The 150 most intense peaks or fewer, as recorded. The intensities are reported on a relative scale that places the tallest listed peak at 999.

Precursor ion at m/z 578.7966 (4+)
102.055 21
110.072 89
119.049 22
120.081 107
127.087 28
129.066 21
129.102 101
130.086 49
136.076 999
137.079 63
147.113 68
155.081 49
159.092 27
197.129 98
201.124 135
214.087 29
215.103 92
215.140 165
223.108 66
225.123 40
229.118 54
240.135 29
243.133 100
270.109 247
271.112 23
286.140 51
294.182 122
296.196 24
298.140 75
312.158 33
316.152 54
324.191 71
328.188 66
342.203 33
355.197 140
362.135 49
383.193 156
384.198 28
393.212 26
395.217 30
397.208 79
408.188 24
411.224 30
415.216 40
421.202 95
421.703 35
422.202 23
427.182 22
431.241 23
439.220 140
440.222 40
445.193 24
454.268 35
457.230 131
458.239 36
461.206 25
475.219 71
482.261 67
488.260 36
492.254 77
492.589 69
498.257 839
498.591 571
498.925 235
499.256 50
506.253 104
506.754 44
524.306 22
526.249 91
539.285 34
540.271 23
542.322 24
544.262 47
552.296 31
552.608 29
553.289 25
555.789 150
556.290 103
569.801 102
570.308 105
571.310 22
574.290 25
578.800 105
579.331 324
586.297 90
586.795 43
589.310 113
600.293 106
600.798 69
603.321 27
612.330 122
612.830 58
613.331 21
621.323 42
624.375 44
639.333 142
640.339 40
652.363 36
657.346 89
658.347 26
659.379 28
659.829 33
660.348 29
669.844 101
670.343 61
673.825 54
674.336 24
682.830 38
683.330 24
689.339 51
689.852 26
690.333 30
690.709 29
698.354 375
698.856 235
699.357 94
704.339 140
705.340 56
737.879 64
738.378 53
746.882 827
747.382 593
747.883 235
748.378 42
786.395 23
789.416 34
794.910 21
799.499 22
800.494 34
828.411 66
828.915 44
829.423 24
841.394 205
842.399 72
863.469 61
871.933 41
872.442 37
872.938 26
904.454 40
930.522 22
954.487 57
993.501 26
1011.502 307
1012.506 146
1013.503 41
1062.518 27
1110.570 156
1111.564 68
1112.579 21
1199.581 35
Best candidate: EIVDISYPGDIVGLHDTGHFK
Reliability: confident, 99%
Mods: none
Elemental formula: C105H158N26O33
Monoisotopic mass: 2311.1485 Da
Organism: Cellulophaga lytica
Measured neutral mass: 2311.157 Da
Stretches of unproven order: E1-I2
Explained peaks: y1 +K 147.113, y2 +F 294.182, y3 +H 431.241, y4 +G 488.260, y5 +T 589.310, y6 +D 704.339, y7 +H 841.394, y7^2 421.202, y8 +L 954.487, y9 +G 1011.502, y9^2 506.253, y10 +V 1110.570, y10^2 555.789, y11^2 +I 612.330, y12^2 +D 669.844, y13^2 +G 698.354, y14^2 +P 746.882, y14^3 498.257, y15^2 +Y 828.411, y15^3 552.608, y16^2 +S 871.933, b2 +EI 243.133, b3 +V 342.203, b4 +D 457.230, b6 +IS 657.346, y1-H2O 129.102, y1-NH3 130.086, y11-H2O^2 603.321, y14-H2O^2 737.879, b2-H2O 225.123, b3-H2O 324.191, b4-H2O 439.220, b6-H2O 639.333, a1 102.055, a2 215.140, precursor-H2O^4 574.290, PG-CO internal 127.087, PG internal 155.081, IS internal 201.124, VD internal 215.103, DI internal 229.118, PGD internal 270.109, GDI internal 286.140, DIS-H2O internal 298.140, DIS internal 316.152, IVD internal 328.188, PGDI internal 383.193, VDIS internal 415.216, PGDIV internal 482.261, PGDIVG internal 539.285, H immonium 110.072, F immonium 120.081, Y immonium 136.076, Y immonium+i 137.079, PGD internal+i 271.112, PGDI internal+i 384.198, y7^2+i 421.703, y7^2+2i 422.202, b4-H2O+i 440.222, y14^3+i 498.591, y14^3+2i 498.925, y14^3+3i 499.256, y9^2+i 506.754, y10^2+i 556.290, y11^2+i 612.830, y11^2+2i 613.331, b6-H2O+i 640.339, b6+i 658.347, y12^2+i 670.343, y13^2+i 698.856, y13^2+2i 699.357, y6+i 705.340, y14-H2O^2+i 738.378, y14^2+i 747.382, y14^2+2i 747.883, y14^2+3i 748.378, y15^2+i 828.915, y15^2+2i 829.423, y7+i 842.399, y16^2+i 872.442, y16^2+2i 872.938, y9+i 1012.506, y9+2i 1013.503, y10+i 1111.564

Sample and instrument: The study's record names Cellulophaga lytica and Pseudosulfitobacter pseudonitzschiae. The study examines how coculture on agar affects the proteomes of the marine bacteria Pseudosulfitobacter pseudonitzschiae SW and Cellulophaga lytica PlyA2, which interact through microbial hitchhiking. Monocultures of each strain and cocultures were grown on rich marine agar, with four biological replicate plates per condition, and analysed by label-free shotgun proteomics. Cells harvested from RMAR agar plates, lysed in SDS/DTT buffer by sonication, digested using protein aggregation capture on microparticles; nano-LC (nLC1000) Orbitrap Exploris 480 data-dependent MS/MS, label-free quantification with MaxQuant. Experimental condition: material: cells from agar colonies; medium: RMAR agar (1.2% agar). The protease here was trypsin. Run on Orbitrap Exploris 480, fragmented with HCD.